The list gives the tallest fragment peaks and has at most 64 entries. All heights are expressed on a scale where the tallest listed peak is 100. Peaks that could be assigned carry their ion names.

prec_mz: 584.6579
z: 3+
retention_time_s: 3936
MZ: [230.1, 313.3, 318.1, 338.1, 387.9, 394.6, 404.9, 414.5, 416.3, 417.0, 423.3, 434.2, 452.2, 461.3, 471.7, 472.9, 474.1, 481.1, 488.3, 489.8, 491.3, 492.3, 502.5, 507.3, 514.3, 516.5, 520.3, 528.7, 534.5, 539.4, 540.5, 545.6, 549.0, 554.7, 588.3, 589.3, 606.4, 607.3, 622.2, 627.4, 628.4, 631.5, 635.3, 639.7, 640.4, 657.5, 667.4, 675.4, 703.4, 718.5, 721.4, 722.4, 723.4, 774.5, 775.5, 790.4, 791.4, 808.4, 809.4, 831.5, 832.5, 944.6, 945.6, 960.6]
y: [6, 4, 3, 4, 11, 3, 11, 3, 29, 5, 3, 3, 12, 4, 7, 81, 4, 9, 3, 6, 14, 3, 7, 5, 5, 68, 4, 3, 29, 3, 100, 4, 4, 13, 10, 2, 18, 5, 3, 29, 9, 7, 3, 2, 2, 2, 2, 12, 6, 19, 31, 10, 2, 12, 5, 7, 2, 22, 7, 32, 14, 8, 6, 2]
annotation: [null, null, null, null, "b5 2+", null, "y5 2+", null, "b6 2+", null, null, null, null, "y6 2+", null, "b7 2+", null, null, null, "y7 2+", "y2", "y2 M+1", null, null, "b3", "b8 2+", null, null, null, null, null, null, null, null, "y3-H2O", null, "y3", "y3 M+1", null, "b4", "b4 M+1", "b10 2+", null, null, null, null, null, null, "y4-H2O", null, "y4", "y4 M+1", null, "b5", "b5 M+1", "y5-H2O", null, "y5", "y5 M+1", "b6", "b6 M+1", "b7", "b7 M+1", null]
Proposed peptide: [TMT6plex]-NLGIFGLSDDK[TMT6plex]D
Conf.: confident
Modified residues: a TMT 6/10/11-plex tag on the N-terminus and a TMT 6/10/11-plex tag on K11 | Precursor error: +0.7 ppm | Explained intensity: 62% | Bond coverage: 8 of 11 | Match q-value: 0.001 | Source protein: Uncharacterized protein (PCAL00307_LOCUS2773, A0A7S4E3K9) | Protein positions: 166-177 | Species: Pelagomonas calceolata | Neutral mass: 1750.952 Da | Order not shown by the fragments: N1-G3, K11-D12

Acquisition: This one is from Pelagomonas calceolata. Sample conditions: strain: CCMP1756; material: cells; medium: Aquil synthetic seawater; mixed conditions: iron replete, deplete and resupply at high and low light, day and night, plus pooled reference; fraction: 4. Peptides were generated by digestion with trypsin. Mass spectrometer: LTQ Orbitrap Velos. Fragmentation method: CID. Low-resolution MS/MS; allow 0.5 m/z on fragment masses.